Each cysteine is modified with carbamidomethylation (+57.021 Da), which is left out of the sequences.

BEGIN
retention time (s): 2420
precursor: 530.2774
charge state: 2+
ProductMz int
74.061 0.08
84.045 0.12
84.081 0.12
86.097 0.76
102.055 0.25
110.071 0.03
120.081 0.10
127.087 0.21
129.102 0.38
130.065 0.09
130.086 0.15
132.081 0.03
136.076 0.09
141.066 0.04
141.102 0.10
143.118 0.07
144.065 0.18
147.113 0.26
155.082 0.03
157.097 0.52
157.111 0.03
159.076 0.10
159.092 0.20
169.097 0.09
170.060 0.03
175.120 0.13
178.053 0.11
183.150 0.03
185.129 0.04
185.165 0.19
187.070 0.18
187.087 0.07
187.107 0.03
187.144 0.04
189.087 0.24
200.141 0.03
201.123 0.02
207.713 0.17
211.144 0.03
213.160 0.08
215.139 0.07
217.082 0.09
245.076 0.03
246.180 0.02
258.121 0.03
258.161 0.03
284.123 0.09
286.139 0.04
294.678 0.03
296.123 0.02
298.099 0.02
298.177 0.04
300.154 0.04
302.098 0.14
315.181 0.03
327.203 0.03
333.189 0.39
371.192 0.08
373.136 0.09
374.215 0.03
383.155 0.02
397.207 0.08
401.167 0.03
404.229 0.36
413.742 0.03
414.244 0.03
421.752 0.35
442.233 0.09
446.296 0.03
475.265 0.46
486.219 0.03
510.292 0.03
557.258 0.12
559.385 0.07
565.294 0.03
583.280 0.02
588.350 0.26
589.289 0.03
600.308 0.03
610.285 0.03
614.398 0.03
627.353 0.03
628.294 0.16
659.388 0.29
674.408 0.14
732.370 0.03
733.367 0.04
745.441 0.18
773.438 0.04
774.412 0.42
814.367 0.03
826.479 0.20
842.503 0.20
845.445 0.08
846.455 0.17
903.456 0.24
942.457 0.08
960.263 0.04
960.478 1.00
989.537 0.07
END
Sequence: VGEDALAAWK
Reliability: very strong
Modified residues: none
Bond coverage: 9 of 9
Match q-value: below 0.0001
Source protein: Lysine--tRNA ligase (lysS, A0A9R0UE08)
Position in protein: 105-114
Protein's organism: Amycolatopsis mediterranei
Order not shown by the fragments: none
Peak assignments:
- 960.478: y9
- 86.097: Imm-L/I
- 157.097: b2
- 475.265: y4
- 774.412: y7
- 333.189: y2
- 129.102: a2
- 404.229: y3
- 659.388: y6
- 147.113: y1
- 588.350: y5
- 102.055: Imm-E
- 903.456: y8
- 159.092: Imm-W
- 187.070: int(GE)
- 130.086: y1-NH3
- 302.098: int(GED)
- 84.045: Imm-E-H2O
- 84.081: Imm-K-NH3
- 159.076: int(GE-CO)
- 217.082: int(ED-CO)
- 373.136: int(GEDA)
- 371.192: int(DALA)
- 300.154: int(DAL)
- 286.139: b3
- 185.129: int(AL)
- 401.167: b4
- 245.076: int(ED)
- 258.121: int(AW)
- 315.181: y2-H2O
- 294.678: y5++
- 327.203: int(ALAA)
- 383.155: b4-H2O

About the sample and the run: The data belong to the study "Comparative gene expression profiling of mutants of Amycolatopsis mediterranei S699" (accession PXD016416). Organism of origin: Amycolatopsis mediterranei S699. Conditions of this sample: material: cells. The digest was prepared with trypsin. Tandem mass spectra were obtained on Q Exactive.